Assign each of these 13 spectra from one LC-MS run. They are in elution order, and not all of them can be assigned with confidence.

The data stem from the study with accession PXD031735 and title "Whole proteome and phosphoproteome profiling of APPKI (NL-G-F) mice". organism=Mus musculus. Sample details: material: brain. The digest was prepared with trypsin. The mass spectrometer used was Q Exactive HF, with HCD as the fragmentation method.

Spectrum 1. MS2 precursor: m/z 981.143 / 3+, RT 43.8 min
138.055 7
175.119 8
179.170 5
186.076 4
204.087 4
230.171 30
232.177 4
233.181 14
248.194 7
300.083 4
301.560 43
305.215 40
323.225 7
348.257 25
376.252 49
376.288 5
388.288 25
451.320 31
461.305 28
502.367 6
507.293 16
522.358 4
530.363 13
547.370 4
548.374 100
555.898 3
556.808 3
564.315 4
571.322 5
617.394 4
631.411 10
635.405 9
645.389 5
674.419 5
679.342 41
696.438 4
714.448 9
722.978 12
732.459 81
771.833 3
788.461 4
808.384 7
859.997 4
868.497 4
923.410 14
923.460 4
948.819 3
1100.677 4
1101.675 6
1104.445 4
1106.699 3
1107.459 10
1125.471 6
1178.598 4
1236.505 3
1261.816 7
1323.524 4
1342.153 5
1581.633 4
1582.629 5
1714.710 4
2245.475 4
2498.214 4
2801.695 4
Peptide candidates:
#1 [TMTpro]-AMGDEDSDESGGGS[Phospho]PK[TMTpro]PSPK[TMTpro] selected as M+1 (tentative)
#2 [TMTpro]-AMGDEDS[Phospho]DESGGGSPK[TMTpro]PSPK[TMTpro] selected as M+1 (speculative)
#3 [TMTpro]-AMGDEDSDES[Phospho]GGGSPK[TMTpro]PSPK[TMTpro] selected as M+1 (speculative)
From protein: Disks large-associated protein 4 (Dlgap4, B1AZP2)
Peaks accounted for for the first candidate: 548.374 = y2, 732.459 = y4, 376.252 = b1, 679.342 = b4, 305.215 = tag ion, 451.320 = y1, 348.257 = a1, 507.293 = b2, 923.410 = b6, 530.363 = y2-18, 1107.459 = b8-18, 631.411 = y6^2+, 635.405 = y3, 714.448 = y4-18, 1261.816 = y6, 808.384 = b5, 1125.471 = b8, 1582.629 = b14-98 13C, 1581.633 = b14-98, 564.315 = b3, 1323.524 = b10-18, 617.394 = y3-18, 1236.505 = b9-18

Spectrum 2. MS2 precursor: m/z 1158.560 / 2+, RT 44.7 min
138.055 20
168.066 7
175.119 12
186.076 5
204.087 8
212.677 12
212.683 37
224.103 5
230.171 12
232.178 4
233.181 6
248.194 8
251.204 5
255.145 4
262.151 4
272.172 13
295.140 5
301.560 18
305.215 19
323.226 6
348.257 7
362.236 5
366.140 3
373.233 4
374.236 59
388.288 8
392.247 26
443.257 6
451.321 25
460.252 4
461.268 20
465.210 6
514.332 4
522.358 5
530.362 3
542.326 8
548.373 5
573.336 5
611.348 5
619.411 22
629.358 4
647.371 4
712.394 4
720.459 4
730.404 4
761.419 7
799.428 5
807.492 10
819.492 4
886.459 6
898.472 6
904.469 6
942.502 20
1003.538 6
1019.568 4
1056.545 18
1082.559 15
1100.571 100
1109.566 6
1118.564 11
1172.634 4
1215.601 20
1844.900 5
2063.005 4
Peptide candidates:
#1 [TMTpro]-SPAST[Phospho]SSVN[Deamidated]GTPGSQLSTPR (good)
Backbone bonds with an ion: 9 of 19
From protein: Serine/threonine-protein kinase DCLK1 (Dclk1, Q9JLM8)
Peaks accounted for: 1100.571 = y11, 392.247 = b1, 942.502 = y9, 1215.601 = y12, 305.215 = tag ion, 1082.559 = y11-18, 272.172 = y2, 175.119 = y1, 1118.564 = b9-98, 542.326 = b3-18, 1109.566 = p-98^2+, 904.469 = b7-98, 1003.538 = b8-98, 573.336 = y5, 255.145 = y2-17, 647.371 = b4, 460.252 = y4, 629.358 = b4-18, 730.404 = b5-98

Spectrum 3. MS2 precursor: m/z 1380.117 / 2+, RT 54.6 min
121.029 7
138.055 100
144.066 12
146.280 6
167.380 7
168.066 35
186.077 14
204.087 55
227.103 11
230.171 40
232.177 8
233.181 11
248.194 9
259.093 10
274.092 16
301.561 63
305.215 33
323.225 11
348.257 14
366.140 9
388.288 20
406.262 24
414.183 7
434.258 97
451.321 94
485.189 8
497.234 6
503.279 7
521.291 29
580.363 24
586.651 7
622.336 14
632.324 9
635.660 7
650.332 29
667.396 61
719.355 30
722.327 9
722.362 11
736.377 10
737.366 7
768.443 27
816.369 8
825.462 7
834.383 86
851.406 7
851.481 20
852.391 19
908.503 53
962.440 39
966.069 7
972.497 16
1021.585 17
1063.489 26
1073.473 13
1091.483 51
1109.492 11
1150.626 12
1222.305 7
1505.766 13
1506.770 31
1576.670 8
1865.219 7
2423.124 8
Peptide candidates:
#1 [TMTpro]-ESES[Phospho]DQEPEEEIGM[Oxidation]TSEK[TMTpro] selected as M+1 (good)
Backbone bonds with an ion: 8 of 17
From protein: Ankyrin-2 (Ank2, Q8C8R3)
Peaks accounted for: 434.258 = b1, 451.321 = y1, 834.383 = b5-98, 667.396 = y3, 908.503 = y6-64, 1091.483 = b7-98, 962.440 = b6-98, 305.215 = tag ion, 1506.770 = y11-64 13C, 719.355 = b4-98, 650.332 = b3, 521.291 = b2, 768.443 = y4, 580.363 = y2, 406.262 = a1, 851.481 = y5-64, 1021.585 = y7-64, 972.497 = y6, 622.336 = a3, 1505.766 = y11-64, 1150.626 = y8-64, 227.103 = int EP, 259.093 = int EE, 632.324 = b3-18, 485.189 = int EPEE, 503.279 = b2-18

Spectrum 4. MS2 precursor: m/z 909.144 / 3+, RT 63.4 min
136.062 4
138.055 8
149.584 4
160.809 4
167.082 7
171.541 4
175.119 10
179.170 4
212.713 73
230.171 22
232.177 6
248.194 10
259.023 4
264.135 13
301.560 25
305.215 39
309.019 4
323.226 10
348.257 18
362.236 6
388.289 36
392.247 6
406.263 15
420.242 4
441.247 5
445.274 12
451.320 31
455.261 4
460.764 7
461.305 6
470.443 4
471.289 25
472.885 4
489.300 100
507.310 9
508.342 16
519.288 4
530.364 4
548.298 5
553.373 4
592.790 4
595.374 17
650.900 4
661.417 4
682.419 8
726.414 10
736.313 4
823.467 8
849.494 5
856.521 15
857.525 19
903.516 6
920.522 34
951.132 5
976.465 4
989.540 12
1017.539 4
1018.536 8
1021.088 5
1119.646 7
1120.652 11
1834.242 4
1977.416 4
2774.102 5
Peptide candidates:
#1 [TMTpro]-TTPPT[Phospho]QK[TMTpro]PPS[Phospho]PPMSGK[TMTpro] selected as M+2 (fair)
#2 [TMTpro]-TT[Phospho]PPTQK[TMTpro]PPS[Phospho]PPMSGK[TMTpro] selected as M+2 (speculative)
From protein: Abl interactor 2 (Abi2, P62484)
Peaks accounted for for the first candidate: 489.300 = b2-18, 305.215 = tag ion, 920.522 = y6, 451.320 = y1, 595.374 = y3, 508.342 = y2, 406.263 = b1, 989.540 = y7-98, 726.414 = y4, 507.310 = b2, 823.467 = y5, 460.764 = y6^2+, 592.790 = y8^2+

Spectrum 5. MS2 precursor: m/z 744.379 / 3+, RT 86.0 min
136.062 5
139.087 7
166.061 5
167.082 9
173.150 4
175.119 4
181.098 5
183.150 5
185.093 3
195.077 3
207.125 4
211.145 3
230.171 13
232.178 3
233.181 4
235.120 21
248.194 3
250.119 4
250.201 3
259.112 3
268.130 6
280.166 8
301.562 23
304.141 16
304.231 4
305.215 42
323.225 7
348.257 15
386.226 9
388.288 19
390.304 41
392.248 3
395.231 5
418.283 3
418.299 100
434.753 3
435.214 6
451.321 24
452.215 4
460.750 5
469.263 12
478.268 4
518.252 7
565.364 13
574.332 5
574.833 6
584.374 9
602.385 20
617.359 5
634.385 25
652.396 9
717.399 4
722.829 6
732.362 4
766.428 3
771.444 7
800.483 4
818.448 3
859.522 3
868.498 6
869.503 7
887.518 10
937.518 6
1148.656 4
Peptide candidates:
#1 [TMTpro]-LPSPTSPLS[Phospho]PHS[Phospho]NK[TMTpro] selected as M+1 (good)
Backbone bonds with an ion: 8 of 13
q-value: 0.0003
From protein: Protein piccolo (Pclo, Q9QYX7)
Peaks accounted for: 418.299 = b1, 305.215 = tag ion, 390.304 = a1, 634.385 = y3-98, 451.321 = y1, 235.120 = int PH, 602.385 = b3, 565.364 = y2, 887.518 = b6, 167.082 = int PS-18, 386.226 = y4-98^2+, 584.374 = b3-18, 869.503 = b6-18, 771.444 = y4-98, 518.252 = y6-98^2+, 868.498 = y5-98, 435.214 = y4^2+, 183.150 = int PL-28, 207.125 = int PH-28, 800.483 = b5, 732.362 = y3, 434.753 = y5-98^2+, 211.145 = int PL, 185.093 = int PS, 859.522 = a6

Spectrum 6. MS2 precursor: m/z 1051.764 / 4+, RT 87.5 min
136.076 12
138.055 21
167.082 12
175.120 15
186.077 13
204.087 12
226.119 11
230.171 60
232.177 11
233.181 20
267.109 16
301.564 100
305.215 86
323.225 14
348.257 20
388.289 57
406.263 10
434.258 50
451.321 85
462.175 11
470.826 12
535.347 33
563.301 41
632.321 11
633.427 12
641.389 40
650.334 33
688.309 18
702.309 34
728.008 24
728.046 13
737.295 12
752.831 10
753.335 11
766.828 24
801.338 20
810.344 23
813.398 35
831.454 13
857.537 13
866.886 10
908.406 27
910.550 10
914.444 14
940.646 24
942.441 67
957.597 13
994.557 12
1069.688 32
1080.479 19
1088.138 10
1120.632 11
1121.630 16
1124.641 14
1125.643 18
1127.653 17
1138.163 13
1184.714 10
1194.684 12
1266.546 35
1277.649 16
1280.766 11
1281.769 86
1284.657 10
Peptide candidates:
#1 [TMTpro]-EESYESS[Phospho]GEHES[Phospho]LTMESLK[TMTpro]PDEGK[TMTpro]K[TMTpro] selected as M+1 (speculative)
#2 [TMTpro]-EESYES[Phospho]S[Phospho]GEHESLTMESLK[TMTpro]PDEGK[TMTpro]K[TMTpro] selected as M+1 (speculative)
#3 [TMTpro]-EESYES[Phospho]SGEHES[Phospho]LTMESLK[TMTpro]PDEGK[TMTpro]K[TMTpro] selected as M+1 (speculative)
From protein: Microtubule-associated protein 2 (Map2, P20357)
Peaks accounted for for the first candidate: 305.215 = tag ion, 1281.769 = y6, 451.321 = y1, 942.441 = b5, 434.258 = b1, 563.301 = b2, 641.389 = y6^2+, 813.398 = b4, 650.334 = b3, 535.347 = y4^2+, 1069.688 = y4, 940.646 = y3, 267.109 = int EH, 914.444 = a5, 831.454 = int PDEGK[TMTpro], 857.537 = y7^2+, 957.597 = y9^2+, 1138.163 = y12^2+, 633.427 = int SLK[TMTpro], 470.826 = y3^2+, 136.076 = imm(Y), 632.321 = b3-18, 406.263 = a1, 1184.714 = y5

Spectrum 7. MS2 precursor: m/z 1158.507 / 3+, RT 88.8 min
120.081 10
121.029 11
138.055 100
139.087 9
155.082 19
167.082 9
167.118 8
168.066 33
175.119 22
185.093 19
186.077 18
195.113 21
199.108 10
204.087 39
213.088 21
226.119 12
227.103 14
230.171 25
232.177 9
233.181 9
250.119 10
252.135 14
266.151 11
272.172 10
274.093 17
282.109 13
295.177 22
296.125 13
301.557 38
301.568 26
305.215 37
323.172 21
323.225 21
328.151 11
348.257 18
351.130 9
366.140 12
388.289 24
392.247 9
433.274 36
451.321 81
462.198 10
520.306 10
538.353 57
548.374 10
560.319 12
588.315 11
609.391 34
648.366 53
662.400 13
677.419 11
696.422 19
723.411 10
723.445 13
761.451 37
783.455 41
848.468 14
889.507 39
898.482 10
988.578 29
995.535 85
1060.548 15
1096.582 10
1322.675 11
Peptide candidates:
#1 [TMTpro]-QSQIQVFEDGADT[Phospho]T[Phospho]S[Phospho]PETPDSSASK[TMTpro] (fair)
Peaks accounted for: 995.535 = y7, 451.321 = y1, 538.353 = y2, 648.366 = b3, 783.455 = y5, 889.507 = b5, 305.215 = tag ion, 761.451 = b4, 433.274 = b1, 609.391 = y3, 988.578 = b6, 696.422 = y4, 1322.675 = y10, 328.151 = int PET, 898.482 = y6, 1096.582 = y8, 520.306 = b2, 120.081 = imm(F)

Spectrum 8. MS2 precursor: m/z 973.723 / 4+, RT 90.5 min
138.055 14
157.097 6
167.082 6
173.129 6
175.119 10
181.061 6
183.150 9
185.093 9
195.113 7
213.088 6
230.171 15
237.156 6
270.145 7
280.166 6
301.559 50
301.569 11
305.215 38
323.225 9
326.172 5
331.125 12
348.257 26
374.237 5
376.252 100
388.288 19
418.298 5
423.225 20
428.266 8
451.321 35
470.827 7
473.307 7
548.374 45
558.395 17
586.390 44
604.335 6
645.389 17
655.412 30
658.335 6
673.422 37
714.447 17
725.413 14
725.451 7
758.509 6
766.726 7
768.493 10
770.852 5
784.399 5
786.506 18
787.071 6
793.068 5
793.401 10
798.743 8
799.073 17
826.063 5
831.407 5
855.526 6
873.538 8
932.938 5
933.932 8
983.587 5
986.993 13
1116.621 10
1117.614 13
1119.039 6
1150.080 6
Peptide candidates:
#1 [+304.2071]-APISLSQDPSPPLNGSTTSC[+58.0055]GPDRRT[+79.9663]PS[+79.9663]PK[+304.2071] selected as M+2 (fair)
#2 [+304.2071]-APISLSQDPS[+79.9663]PPLNGSTTSC[+58.0055]GPDRRTPS[+79.9663]PK[+304.2071] selected as M+2 (speculative)
Peaks accounted for for the first candidate: 376.252 = b1, 548.374 = y2, 586.390 = b3, 305.215 = tag ion, 673.422 = b4, 451.321 = y1, 655.412 = b4-18, 348.257 = a1, 786.506 = b5, 558.395 = a3, 714.447 = y4-98, 331.125 = int SQD, 768.493 = b5-18, 1116.621 = b8, 185.093 = int PS, 873.538 = b6, 473.307 = b2, 195.113 = int PP, 604.335 = y7-98^2+, 855.526 = b6-18, 167.082 = int PS-18, 213.088 = int DP, 758.509 = a5, 157.097 = int PS-28, 983.587 = b7-18

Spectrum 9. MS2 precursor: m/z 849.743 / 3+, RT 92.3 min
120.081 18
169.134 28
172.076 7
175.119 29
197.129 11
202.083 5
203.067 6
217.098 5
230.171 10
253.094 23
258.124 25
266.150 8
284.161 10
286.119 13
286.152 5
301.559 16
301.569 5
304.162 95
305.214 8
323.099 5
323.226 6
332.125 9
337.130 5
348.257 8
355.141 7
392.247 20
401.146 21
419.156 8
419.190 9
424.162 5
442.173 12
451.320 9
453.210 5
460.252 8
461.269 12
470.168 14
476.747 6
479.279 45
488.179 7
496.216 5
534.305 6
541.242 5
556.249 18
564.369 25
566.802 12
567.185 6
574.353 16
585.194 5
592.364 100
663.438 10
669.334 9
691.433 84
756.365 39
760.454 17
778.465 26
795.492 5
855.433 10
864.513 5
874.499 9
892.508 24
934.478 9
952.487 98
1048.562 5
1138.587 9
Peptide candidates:
#1 [TMTpro]-SSIVSNSS[Phospho]FDSVPVSLHDER selected as M+1 (tentative)
#2 [TMTpro]-SSIVSNS[Phospho]SFDSVPVSLHDER selected as M+1 (tentative)
From protein: Rap guanine nucleotide exchange factor 2 (Rapgef2, Q8CHG7)
Peaks accounted for for the first candidate: 592.364 = b3, 952.487 = y8, 304.162 = y2, 691.433 = b4, 479.279 = b2, 756.365 = y6, 175.119 = y1, 169.134 = int VP-28, 778.465 = b5, 564.369 = a3, 892.508 = b6, 253.094 = int HD, 392.247 = b1, 556.249 = y4, 120.081 = imm(F), 760.454 = b5-18, 574.353 = b3-18, 461.269 = b2-18, 197.129 = int VP, 284.161 = int SVP, 663.438 = a4, 855.433 = y7, 1138.587 = y10, 669.334 = y5, 419.190 = y3, 874.499 = b6-18, 934.478 = y8-18, 266.150 = int SVP-18, 305.214 = tag ion, 476.747 = y8^2+, 534.305 = int PVSLH, 203.067 = int DS, 864.513 = a6, 202.083 = int SN, 453.210 = int SLHD, 286.152 = y2-18, 1048.562 = b8-98

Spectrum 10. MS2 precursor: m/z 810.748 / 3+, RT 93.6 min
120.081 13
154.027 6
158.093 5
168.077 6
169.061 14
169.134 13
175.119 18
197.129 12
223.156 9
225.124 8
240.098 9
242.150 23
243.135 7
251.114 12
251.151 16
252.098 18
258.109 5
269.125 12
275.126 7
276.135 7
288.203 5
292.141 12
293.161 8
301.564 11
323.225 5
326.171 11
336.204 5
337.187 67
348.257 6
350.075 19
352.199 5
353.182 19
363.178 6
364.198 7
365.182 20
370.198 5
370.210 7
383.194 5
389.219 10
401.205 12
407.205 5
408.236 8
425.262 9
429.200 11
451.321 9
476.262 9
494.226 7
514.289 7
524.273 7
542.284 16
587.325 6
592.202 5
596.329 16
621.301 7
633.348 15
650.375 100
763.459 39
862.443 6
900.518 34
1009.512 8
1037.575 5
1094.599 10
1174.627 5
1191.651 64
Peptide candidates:
#1 [TMTpro]-K[TMTpro]Y[Phospho]GGPPPGWDSTPPER selected as M+1 (tentative)
Peaks accounted for: 1191.651 = b5, 175.119 = y1, 596.329 = b5^2+, 1094.599 = b4, 587.325 = b5-18^2+, 158.093 = y1-17, 1037.575 = b3, 1174.627 = b5-17

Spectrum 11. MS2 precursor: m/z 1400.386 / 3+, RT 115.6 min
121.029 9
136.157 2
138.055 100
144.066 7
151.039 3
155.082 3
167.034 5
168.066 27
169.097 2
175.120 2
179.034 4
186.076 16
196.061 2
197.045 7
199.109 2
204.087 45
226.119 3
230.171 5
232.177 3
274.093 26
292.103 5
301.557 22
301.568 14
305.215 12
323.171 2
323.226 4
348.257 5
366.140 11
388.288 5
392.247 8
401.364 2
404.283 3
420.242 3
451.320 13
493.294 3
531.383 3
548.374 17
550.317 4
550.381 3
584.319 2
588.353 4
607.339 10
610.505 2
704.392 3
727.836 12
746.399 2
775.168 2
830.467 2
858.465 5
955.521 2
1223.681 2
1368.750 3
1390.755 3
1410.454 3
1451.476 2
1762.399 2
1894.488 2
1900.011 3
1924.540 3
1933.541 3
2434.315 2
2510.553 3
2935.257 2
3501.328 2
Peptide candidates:
#1 [TMTpro]-STGGPPGPGPLPGPQGLSSSSGS[Phospho]RELLGAELRTS[Phospho]PK[TMTpro] selected as M+2 (speculative)
#2 [TMTpro]-STGGPPGPGPLPGPQGLS[Phospho]SSSGSRELLGAELRTS[Phospho]PK[TMTpro] selected as M+2 (speculative)
#3 [TMTpro]-STGGPPGPGPLPGPQGLSSSSGSRELLGAELRT[Phospho]S[Phospho]PK[TMTpro] selected as M+2 (speculative)
#4 [TMTpro]-STGGPPGPGPLPGPQGLSS[Phospho]SSGSRELLGAELRTS[Phospho]PK[TMTpro] selected as M+2 (speculative)
Peaks accounted for for the first candidate: 548.374 = y2, 451.320 = y1, 305.215 = tag ion, 607.339 = b4, 392.247 = b1, 858.465 = b7, 550.317 = b3, 704.392 = b5, 493.294 = b2, 955.521 = b8, 830.467 = a7

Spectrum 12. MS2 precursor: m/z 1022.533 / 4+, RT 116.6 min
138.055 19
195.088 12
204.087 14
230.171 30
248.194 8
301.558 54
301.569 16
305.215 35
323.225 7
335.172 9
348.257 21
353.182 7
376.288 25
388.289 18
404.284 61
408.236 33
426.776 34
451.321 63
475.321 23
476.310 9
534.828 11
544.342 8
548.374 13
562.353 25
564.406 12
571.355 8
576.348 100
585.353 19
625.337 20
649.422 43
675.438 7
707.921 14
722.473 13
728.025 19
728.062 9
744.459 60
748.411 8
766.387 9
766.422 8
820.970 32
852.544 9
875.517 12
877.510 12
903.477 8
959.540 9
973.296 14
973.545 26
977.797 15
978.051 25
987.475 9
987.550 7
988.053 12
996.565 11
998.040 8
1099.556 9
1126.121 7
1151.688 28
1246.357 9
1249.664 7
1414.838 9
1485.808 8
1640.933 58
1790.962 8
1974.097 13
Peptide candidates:
#1 [TMTpro]-VASLS[Phospho]PART[Phospho]PPASLYHGYLPENGVLRPEPTK[TMTpro] selected as M+1 (fair)
Peaks accounted for: 451.321 = y1, 404.284 = b1, 744.459 = b5-98, 1640.933 = y12, 649.422 = y3, 305.215 = tag ion, 820.970 = y12^2+, 562.353 = b3, 376.288 = a1, 475.321 = b2, 625.337 = b9-98^2+, 707.921 = y10^2+, 1974.097 = y15, 875.517 = y5, 988.053 = y15^2+ 13C, 195.088 = int HG, 877.510 = y13^2+, 534.828 = b8-98^2+, 1414.838 = y10, 544.342 = b3-18, 353.182 = int PPAS, 1249.664 = b9-98, 987.550 = y15^2+, 675.438 = b4

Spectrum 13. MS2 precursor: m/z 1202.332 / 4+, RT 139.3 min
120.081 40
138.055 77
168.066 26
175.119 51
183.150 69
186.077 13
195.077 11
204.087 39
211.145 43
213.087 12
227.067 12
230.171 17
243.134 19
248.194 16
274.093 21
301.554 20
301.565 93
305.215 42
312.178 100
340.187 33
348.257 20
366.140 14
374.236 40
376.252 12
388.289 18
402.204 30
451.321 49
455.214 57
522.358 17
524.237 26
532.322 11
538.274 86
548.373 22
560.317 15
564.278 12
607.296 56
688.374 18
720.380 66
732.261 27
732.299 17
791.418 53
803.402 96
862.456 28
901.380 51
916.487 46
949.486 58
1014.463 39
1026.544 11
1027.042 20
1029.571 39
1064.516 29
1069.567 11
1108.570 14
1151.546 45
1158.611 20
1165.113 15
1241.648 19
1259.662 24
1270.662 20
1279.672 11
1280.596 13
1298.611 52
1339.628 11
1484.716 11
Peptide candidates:
#1 [TMTpro]-S[Phospho]WQDLIETPLTSSGLHYLQTLPLEDSVFSDSAAIS[Phospho]PEHR selected as M+2 (firm)
Backbone bonds with an ion: 6 of 38
From protein: Connector enhancer of kinase suppressor of ras 2 (Cnksr2, Q80YA9)
Peaks accounted for: 312.178 = y2, 803.402 = b4-98, 538.274 = y4, 183.150 = int PL-28, 720.380 = y6-98, 949.486 = y9-98, 455.214 = int PLED, 607.296 = y5-98, 791.418 = y7-98, 1298.611 = y12-98, 175.119 = y1, 901.380 = b4, 916.487 = b5-98, 1151.546 = y11-98, 211.145 = int PL, 305.215 = tag ion, 120.081 = imm(F), 1014.463 = b5, 1029.571 = b6-98, 340.187 = int PLE, 1064.516 = y10-98, 862.456 = y8-98, 524.237 = y9^2+, 1259.662 = b8-98, 1027.042 = b16-98^2+ 13C, 1158.611 = b7-98, 243.134 = int IE, 688.374 = b3-98, 560.317 = b2-98, 1484.716 = y14-98, 1026.544 = b16-98^2+, 1339.628 = b8-18